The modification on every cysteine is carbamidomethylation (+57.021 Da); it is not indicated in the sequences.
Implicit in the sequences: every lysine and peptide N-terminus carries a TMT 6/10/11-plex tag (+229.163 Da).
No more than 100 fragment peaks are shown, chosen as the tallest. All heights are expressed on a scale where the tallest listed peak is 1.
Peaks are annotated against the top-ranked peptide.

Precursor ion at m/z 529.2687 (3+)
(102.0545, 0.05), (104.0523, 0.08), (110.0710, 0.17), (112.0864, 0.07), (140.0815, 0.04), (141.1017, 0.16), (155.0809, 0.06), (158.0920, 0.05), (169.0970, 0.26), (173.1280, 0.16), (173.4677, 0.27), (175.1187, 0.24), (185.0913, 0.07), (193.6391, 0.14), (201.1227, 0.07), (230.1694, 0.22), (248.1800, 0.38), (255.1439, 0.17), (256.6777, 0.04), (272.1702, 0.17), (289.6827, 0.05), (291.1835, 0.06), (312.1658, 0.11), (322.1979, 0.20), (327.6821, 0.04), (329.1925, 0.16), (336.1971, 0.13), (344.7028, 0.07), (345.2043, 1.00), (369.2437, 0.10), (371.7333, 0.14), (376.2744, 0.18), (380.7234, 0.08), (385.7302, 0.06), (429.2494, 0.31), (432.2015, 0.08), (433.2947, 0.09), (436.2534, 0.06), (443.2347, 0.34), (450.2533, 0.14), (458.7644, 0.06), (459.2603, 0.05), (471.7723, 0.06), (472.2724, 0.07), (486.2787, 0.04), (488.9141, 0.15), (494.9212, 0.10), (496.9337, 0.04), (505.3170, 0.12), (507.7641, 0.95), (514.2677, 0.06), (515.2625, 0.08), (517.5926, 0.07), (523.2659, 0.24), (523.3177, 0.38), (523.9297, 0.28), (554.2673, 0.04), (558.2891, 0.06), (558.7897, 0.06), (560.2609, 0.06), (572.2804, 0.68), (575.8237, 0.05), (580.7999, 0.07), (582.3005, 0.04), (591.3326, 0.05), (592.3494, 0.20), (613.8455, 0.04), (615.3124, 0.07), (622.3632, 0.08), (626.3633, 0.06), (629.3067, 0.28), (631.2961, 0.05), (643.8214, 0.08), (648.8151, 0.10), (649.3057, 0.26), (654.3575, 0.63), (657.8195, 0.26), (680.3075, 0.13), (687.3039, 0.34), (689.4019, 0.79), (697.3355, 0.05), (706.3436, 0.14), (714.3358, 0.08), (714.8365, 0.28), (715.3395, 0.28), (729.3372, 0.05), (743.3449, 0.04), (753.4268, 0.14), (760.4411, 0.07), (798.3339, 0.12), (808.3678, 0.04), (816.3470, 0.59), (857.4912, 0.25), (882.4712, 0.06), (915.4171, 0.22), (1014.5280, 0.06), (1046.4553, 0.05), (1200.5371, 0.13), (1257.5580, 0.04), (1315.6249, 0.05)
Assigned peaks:
* 507.7641 = b(7)²⁺
* 572.2804 = y(5)
* 654.3575 = b(4)-NH3
* 816.3470 = y(7)
* 523.3177 = b(3)-NH3
* 687.3039 = y(6)
* 443.2347 = y(4)
* 629.3067 = b(9)²⁺
* 657.8195 = b(10)²⁺
* 649.3057 = b(10)-NH3²⁺
* 523.2659 = precursor-H2O³⁺
* 175.1187 = y(1)
* 230.1694 = cleaved tag
* 915.4171 = y(8)
* 255.1439 = y(2)-NH3
* 272.1702 = y(2)
* 329.1925 = y(3)
* 753.4268 = b(5)-NH3
* 706.3436 = b(11)²⁺
* 193.6391 = b(1)²⁺
* 450.2533 = b(6)²⁺
* 336.1971 = b(4)²⁺
* 1200.5371 = y(11)
* 798.3339 = y(7)-H2O
* 312.1658 = y(3)-NH3
* 648.8151 = b(10)-H2O²⁺
* 104.0523 = immonium M
* 112.0864 = immonium R-NH3
* 385.7302 = b(5)²⁺
* 882.4712 = b(6)-NH3
* 1014.5280 = b(7)
* 155.0809 = int PG
* 697.3355 = b(11)-H2O²⁺
* 1046.4553 = y(9)
* 158.0920 = y(1)-NH3
* 102.0545 = immonium E
* 327.6821 = b(4)-NH3²⁺
* 554.2673 = y(5)-H2O
Candidate peptides:
- RPGMVEDENGPR (prob. 99%)
PTMs: only the fixed ones | Chemical formula: C62[13C]4H109N20[15N]O22S | Theoretical neutral mass: 1584.7881 Da | Intensity explained: 49% | Backbone bonds with an ion: 10 of 11 | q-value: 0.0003 | Source protein: Protein kinase domain-containing protein (CTHT_0061570, G0SFC6) | Precursor neutral mass: 1584.784 Da

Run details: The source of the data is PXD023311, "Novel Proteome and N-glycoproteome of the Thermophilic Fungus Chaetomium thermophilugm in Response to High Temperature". The sample is from Thermochaetoides thermophila. The sample: strain: CGMCC 3.17990; material: mycelium; medium: CCM medium; time: 3 days growth; temperature: 30, 50 and 55 °C mixed in one TMT set; fraction: 4. The proteins had been digested by trypsin. Acquired on Q Exactive Plus with HCD.